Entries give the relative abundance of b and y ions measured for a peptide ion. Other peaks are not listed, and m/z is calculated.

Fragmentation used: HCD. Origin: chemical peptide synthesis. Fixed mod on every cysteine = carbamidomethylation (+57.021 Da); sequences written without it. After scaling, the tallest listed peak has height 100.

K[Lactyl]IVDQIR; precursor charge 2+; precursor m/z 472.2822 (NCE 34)
175.119;92 [y1]
288.203;87 [y2]
314.207;9 [b2]
416.262;5 [y3]
531.289;100 [y4]
630.357;65 [y5]
743.441;18 [y6]

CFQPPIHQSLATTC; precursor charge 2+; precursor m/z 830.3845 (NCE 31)
179.048;100 [y1]
308.106;51 [b2]
381.144;12 [y3]
436.165;62 [b3]
452.181;7 [y4]
459.211;4 [y8 2+]
504.740;4 [b8 2+]
533.218;3 [b4]
548.256;3 [b9 2+]
565.265;1 [y5]
604.798;4 [b10 2+]
640.316;3 [b11 2+]
652.297;3 [y6]
741.364;1 [b13 2+]
743.354;3 [b6]
780.356;1 [y7]
880.413;10 [b7]
917.415;10 [y8]
1008.472;7 [b8]
1095.504;7 [b9]
1127.551;3 [y10]
1208.588;9 [b10]
1224.604;51 [y11]
1279.625;10 [b11]
1352.663;2 [y12]
1380.673;3 [b12]
1481.721;1 [b13]

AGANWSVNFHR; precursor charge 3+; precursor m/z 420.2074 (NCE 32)
129.066;60 [b2]
156.593;1 [y2 2+]
175.119;100 [y1]
200.103;11 [b3]
230.127;3 [y3 2+]
287.148;5 [y4 2+]
312.178;15 [y2]
336.682;12 [y5 2+]
380.198;10 [y6 2+]
459.246;22 [y3]
473.238;14 [y7 2+]
530.260;19 [y8 2+]
573.289;52 [y4]
587.257;1 [b6]
594.289;11 [y10 2+]
672.358;30 [y5]
686.326;1 [b7]
759.390;45 [y6]
800.369;3 [b8]
945.469;14 [y7]

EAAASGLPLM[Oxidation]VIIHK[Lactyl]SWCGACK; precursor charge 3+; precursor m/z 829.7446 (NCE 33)
147.113;31 [y1]
201.087;100 [b2]
272.124;79 [b3]
343.161;23 [b4]
435.202;11 [y4]
487.215;12 [b6]
1027.016;23 [b18 2+]
1056.539;13 [b11]

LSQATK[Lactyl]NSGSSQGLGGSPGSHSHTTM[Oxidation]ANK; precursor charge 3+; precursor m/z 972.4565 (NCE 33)
201.123;26 [b2]
329.182;60 [b3]
332.193;52 [y3]
501.267;32 [b5]
580.276;46 [y5]
642.294;66 [y12 2+]
681.324;49 [y6]
742.831;84 [y15 2+]
818.383;53 [y7]
827.884;46 [y17 2+]
905.415;61 [y8]
935.429;45 [y19 2+]
1042.474;46 [y9]
1050.972;63 [y22 2+]
1107.993;63 [y23 2+]
1208.051;52 [y24 2+]
1258.575;40 [y25 2+]
1283.580;100 [y12]
1294.094;39 [y26 2+]
1484.655;42 [y15]

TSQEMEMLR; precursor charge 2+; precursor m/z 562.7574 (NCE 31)
175.119;53 [y1]
189.087;42 [b2]
288.203;24 [y2]
317.146;15 [b3]
340.167;6 [y5 2+]
419.243;40 [y3]
446.188;8 [b4]
468.717;3 [y7 2+]
548.286;44 [y4]
577.229;1 [b5]
679.327;76 [y5]
706.271;1 [b6]
808.369;100 [y6]
936.428;44 [y7]
950.396;1 [b8]
1023.460;13 [y8]

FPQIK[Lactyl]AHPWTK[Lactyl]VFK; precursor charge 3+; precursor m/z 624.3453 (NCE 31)
147.113;67 [y1]
197.128;26 [y3 2+]
245.128;26 [b2]
294.181;20 [y2]
373.187;29 [b3]
393.250;11 [y3]
447.745;3 [b7 2+]
489.276;100 [y7 2+]
496.272;14 [b8 2+]
557.806;20 [y8 2+]
593.324;17 [y9 2+]
593.366;1 [y4]
639.835;2 [b10 2+]
693.382;43 [y10 2+]
694.413;42 [y5]
749.924;49 [y11 2+]
757.424;5 [b6]
789.427;6 [b12 2+]
813.954;27 [y12 2+]
862.480;22 [y13 2+]
880.493;24 [y6]
894.483;11 [b7]
977.545;78 [y7]
1114.604;8 [y8]
1185.641;5 [y9]
1385.758;4 [y10]

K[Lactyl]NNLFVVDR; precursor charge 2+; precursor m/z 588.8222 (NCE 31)
175.119;70 [y1]
290.146;27 [y2]
315.166;66 [b2]
318.179;1 [y5 2+]
389.214;54 [y3]
429.209;33 [b3]
488.283;53 [y4]
542.293;15 [b4]
635.351;100 [y5]
748.435;26 [y6]
788.430;1 [b6]
862.478;75 [y7]
887.499;2 [b7]
976.521;47 [y8]

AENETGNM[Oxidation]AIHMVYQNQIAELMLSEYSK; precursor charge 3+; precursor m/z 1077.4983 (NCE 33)
147.113;22 [y1]
201.087;35 [b2]
234.145;15 [y2]
315.130;18 [b3]
397.208;31 [y3]
526.251;15 [y4]
545.220;6 [b5]
613.283;50 [y5]
726.367;21 [y6]
857.407;40 [y7]
910.391;9 [b16 2+]
970.491;32 [y8]
974.420;10 [b17 2+]
1099.534;35 [y9]
1170.571;100 [y10]
1283.655;33 [y11]
1414.609;15 [b13]
1525.757;17 [y13]

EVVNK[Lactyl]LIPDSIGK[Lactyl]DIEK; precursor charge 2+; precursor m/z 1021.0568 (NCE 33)
147.113;4 [y1]
229.118;10 [b2]
276.155;2 [y2]
328.187;2 [b3]
389.239;2 [y3]
442.230;7 [b4]
504.266;6 [y4]
642.346;15 [b5]
704.383;4 [y5]
755.430;9 [b6]
761.404;15 [y6]
868.514;2 [b7]
874.488;6 [y7]
961.520;14 [y8]
1076.547;3 [y9]
1173.600;100 [y10]
1286.684;22 [y11]
1399.768;11 [y12]
1599.884;2 [y13]
1713.927;1 [y14]

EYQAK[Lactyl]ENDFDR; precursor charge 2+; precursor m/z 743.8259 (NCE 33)
175.119;64 [y1]
290.146;9 [y2]
293.113;9 [b2]
421.172;8 [b3]
437.214;34 [y3]
498.225;7 [y7 2+]
552.241;15 [y4]
666.284;41 [y5]
795.327;84 [y6]
995.443;72 [y7]
1066.480;100 [y8]
1194.539;26 [y9]